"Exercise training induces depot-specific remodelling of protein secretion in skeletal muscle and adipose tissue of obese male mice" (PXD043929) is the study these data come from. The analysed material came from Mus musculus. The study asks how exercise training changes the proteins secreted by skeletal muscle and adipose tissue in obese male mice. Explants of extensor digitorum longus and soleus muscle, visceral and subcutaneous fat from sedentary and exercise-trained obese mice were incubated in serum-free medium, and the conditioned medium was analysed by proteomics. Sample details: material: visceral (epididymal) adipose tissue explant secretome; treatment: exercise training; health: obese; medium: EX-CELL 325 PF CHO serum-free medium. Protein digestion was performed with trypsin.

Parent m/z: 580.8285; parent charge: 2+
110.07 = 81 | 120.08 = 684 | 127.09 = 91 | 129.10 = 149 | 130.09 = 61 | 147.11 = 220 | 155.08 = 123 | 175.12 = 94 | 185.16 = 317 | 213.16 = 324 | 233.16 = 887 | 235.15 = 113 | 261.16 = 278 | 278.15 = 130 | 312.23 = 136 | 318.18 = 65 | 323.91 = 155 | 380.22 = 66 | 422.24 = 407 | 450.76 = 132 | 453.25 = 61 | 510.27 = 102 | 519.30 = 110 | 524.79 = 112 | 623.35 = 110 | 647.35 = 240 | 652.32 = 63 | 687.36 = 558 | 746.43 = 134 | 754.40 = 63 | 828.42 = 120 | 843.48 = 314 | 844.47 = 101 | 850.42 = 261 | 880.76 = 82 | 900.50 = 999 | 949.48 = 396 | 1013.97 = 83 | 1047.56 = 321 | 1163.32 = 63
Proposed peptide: IFGPVQQIMK (prob. 99%)
Elemental formula: C54H89N13O13S
Mass error: +0.1 ppm
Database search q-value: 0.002
Measured neutral mass: 1159.642 Da
Peptide ends: one end was not made by the enzyme
Residues the ladder does not order: Q7-I8
Interpreted peaks: 120.08 = F immonium; 127.09 = int(GP-CO); 129.10 = y1-H2O+; 130.09 = y1-NH3+; 147.11 = y1+; 155.08 = int(GP); 233.16 = a2+; 261.16 = b2+; 278.15 = y2+; 318.18 = b3+; 422.24 = y7++; 450.76 = y8++; 519.30 = y4+; 647.35 = y5+; 746.43 = y6+; 843.48 = y7+; 900.50 = y8+; 1047.56 = y9+